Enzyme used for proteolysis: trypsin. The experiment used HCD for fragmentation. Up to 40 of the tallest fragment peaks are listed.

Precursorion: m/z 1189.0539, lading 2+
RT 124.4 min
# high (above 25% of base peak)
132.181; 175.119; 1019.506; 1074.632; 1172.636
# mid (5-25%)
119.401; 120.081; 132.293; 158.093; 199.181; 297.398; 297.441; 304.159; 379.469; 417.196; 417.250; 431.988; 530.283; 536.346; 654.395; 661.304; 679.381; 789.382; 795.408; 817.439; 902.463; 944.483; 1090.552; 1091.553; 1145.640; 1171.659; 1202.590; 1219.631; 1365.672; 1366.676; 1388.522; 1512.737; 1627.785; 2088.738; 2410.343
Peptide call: LSFNC(+57.02)ENFFQAPQDYVLER (90%)
Molecular formula: C107H153N27O33S
Precursor mass error: +3.7 ppm
Stretches of unproven order: L1-N7, F9-Q10, P12-D14, Y15-V16
Peaks accounted for: y8 (1019.506) | y1 (175.119) | y9 13C (1091.553) | y9 (1090.552) | y11 (1365.672) | y5 (679.381) | imm(F) (120.081) | y3 (417.250) | y12 (1512.737) | y2 (304.159) | y1-NH3 (158.093)